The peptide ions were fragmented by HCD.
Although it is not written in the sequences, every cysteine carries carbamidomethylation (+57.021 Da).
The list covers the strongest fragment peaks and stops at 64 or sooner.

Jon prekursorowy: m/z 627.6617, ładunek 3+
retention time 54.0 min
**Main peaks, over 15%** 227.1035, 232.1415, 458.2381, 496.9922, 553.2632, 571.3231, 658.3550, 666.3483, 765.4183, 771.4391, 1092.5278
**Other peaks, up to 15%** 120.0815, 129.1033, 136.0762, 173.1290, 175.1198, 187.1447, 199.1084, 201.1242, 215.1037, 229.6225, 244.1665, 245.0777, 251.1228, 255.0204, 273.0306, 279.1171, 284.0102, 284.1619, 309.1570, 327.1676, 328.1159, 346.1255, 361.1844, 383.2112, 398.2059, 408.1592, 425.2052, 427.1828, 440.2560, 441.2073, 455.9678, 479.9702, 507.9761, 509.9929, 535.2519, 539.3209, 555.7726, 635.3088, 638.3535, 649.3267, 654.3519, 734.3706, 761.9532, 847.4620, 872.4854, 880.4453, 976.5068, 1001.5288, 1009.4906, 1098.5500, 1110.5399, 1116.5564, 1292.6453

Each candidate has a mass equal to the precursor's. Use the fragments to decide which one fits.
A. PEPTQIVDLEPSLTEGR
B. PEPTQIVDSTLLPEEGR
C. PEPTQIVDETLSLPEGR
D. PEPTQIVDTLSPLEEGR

It is C, PEPTQIVDETLSLPEGR.

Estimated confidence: 99%
Peak annotations: int LS-CO at 173.13, y1 at 175.12, a2 at 199.11, int LS at 201.12, int VD at 215.10, b2 at 227.10, y4++ at 229.62, y2 at 232.14, int DE at 245.08, int PTQ-H2O at 309.16, int PTQ at 327.17, int DET-H2O at 328.12, int DET at 346.13, y3 at 361.18, b4 at 425.21, int PTQI at 440.26, y4-NH3 at 441.21, y4 at 458.24, b5-H2O at 535.25, int PTQIV at 539.32, b5 at 553.26, y5 at 571.32, a6 at 638.35, b6-NH3 at 649.33, int PTQIVD at 654.35, y6 at 658.36, b6 at 666.35, b7 at 765.42, y7 at 771.44, y8 at 872.49, b8 at 880.45, y9 at 1001.53, b9 at 1009.49, b10-H2O at 1092.53, y10-H2O at 1098.55, b10 at 1110.54, y10 at 1116.56, b12-H2O at 1292.65